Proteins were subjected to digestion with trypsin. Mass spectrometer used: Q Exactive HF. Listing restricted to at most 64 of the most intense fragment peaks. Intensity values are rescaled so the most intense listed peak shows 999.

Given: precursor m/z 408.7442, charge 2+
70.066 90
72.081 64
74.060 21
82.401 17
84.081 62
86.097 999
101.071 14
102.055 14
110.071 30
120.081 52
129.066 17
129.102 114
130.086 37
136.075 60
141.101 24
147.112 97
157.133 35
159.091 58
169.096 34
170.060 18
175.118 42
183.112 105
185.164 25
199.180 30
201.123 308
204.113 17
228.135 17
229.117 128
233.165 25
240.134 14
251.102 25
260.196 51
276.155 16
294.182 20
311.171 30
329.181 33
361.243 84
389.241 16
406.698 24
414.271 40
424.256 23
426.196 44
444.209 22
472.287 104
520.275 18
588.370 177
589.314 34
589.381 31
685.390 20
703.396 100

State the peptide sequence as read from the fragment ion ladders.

The 2+ precursor at m/z 408.7442 corresponds to a neutral mass of 815.474 Da.

Start at 19.018 (water plus a proton) and follow the y series from the C-terminus:
y1 147.112: +128.094 = K
y2 260.196: +113.084 = L/I
y3 361.243: +101.047 = T
y 588.370: +227.127 = a gap (could be A + R, or L/I + N, or Q + V, in either order)
y 703.396: +115.026 = D
Last y ion to whole peptide (MH+): 113.09 = L/I

That gives LD<gap 227.127>TLK; these steps do not settle the rest. L is written for L/I.

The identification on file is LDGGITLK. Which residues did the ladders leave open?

The gap of 227.127 is GGI, calculated 227.127.
Total: 815.475 Da calculated, 815.474 Da from the precursor.

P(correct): 99%
Matched peaks: 86.097 imm. L/I, 201.123 a(2), 588.370 y(6), 229.117 b(2), 129.102 y(1)-H2O, 703.396 y(7), 147.112 y(1), 361.243 y(3), 84.081 imm. K-NH3, 260.196 y(2), 130.086 y(1)-NH3, 329.181 internal GGIT, 74.060 imm. T, 685.390 y(7)-H2O, 228.135 internal GGI